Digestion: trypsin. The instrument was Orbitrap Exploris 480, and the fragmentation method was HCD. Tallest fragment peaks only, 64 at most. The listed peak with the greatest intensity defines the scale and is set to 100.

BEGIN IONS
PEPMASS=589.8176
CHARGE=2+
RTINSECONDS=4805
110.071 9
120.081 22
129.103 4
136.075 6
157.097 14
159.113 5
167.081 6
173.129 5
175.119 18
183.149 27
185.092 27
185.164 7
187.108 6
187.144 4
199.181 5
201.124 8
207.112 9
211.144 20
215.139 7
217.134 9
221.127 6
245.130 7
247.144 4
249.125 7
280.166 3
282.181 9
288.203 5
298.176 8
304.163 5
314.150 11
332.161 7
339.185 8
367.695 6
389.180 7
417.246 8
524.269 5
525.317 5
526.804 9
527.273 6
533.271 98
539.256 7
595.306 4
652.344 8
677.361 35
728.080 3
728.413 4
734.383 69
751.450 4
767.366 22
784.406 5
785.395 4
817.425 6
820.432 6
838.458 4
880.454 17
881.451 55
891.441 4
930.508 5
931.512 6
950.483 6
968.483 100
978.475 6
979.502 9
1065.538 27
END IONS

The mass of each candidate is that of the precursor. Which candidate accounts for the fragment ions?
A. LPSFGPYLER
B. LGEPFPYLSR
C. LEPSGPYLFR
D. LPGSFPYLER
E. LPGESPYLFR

The answer is A, LPSFGPYLER.

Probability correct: 0.99
Fragment ions:
968.483,y(8)
533.271,y(9)++
734.383,y(6)
881.451,y(7)
677.361,y(5)
185.092,internal PS
183.149,a(2)
1065.538,y(9)
120.081,imm(F)
211.144,b(2)
175.119,y(1)
157.097,internal PS-CO
314.150,internal PSF-H2O
417.246,y(3)
298.176,b(3)
339.185,y(5)++
332.161,internal PSF
389.180,internal PSFG
136.075,imm(Y)
367.695,y(6)++
167.081,internal PS-H2O
524.269,y(9)-H2O++
304.163,y(2)
280.166,b(3)-H2O